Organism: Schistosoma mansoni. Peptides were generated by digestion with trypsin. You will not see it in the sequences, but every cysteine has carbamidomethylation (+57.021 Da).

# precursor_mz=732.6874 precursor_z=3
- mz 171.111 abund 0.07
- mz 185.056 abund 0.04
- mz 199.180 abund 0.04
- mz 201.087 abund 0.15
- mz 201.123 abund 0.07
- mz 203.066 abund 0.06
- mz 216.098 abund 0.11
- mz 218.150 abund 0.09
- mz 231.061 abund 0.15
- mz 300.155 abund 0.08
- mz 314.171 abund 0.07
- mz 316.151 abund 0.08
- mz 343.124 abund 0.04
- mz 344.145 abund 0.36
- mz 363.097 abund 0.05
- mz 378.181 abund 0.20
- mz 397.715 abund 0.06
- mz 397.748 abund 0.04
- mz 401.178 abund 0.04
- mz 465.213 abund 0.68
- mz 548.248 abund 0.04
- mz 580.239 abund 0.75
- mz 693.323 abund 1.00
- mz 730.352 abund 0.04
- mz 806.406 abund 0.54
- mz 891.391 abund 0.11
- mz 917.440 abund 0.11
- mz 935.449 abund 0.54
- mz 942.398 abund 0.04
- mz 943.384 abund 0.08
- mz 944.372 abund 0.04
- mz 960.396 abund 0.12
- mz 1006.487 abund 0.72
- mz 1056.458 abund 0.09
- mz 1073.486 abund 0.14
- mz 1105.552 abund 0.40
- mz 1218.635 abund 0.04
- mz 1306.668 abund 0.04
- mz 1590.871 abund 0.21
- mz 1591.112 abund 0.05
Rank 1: DDLFNTNASIVAELIDSCAK - 0.99
Mods: only the fixed ones
Formula: C93H150N24O35S
Monoisotopic mass: 2195.0416 Da
Explained intensity: 89%
Ion assignments:
  693.323 y6
  580.239 y5
  1006.487 y9
  465.213 y4
  806.406 y7
  935.449 y8
  1105.552 y10
  344.145 b3
  378.181 y3
  231.061 b2
  201.087 int. AE
  1073.486 b10-H2O
  960.396 b9-H2O
  216.098 int. NT
  917.440 y8-H2O
  891.391 b8
  218.150 y2
  316.151 a3
  300.155 int. VAE
  201.123 y2-NH3
  171.111 int. VA
  314.171 int. AEL
  203.066 a2
  363.097 int. DSC
  1218.635 y11
  401.178 int. NTNA